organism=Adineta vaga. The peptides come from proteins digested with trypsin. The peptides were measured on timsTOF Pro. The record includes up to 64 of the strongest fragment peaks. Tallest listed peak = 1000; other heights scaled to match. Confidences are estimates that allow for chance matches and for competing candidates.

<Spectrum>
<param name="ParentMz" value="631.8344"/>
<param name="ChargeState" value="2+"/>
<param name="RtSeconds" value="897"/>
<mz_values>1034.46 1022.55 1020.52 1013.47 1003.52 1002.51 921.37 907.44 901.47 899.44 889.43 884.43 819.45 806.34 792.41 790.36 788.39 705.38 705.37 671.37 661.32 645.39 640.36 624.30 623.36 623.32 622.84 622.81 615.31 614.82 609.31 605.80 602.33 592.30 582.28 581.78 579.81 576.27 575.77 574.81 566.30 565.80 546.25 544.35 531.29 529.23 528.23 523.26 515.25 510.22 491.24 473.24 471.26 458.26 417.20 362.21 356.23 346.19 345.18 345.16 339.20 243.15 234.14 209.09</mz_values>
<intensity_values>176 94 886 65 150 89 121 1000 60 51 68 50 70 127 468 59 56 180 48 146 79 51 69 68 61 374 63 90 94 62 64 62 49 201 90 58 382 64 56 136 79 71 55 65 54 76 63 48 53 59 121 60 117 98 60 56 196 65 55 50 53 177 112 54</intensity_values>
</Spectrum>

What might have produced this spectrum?
1. NKLDSLSPFEL 99%

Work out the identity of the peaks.
y5 (592.30), y6 +L (705.38), y7 +S (792.41), y8 +D (907.44), y9 +L (1020.52), y10^2 +K (574.81), b2 +NK (243.15), b3 +L (356.23), b4 +D (471.26), b6 +SL (671.37), y8-H2O (889.43), y10-H2O^2 (565.80), y10-NH3^2 (566.30), b3-NH3 (339.20), parent-H2O^2 (622.84), parent-NH3^2 (623.32)

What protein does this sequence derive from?
Aminotransferase class I/classII large domain-containing protein (EDS130_LOCUS31010, A0A815E9W4, Adineta ricciae), residues 2 to 12; number of other genes with the same peptide: 3.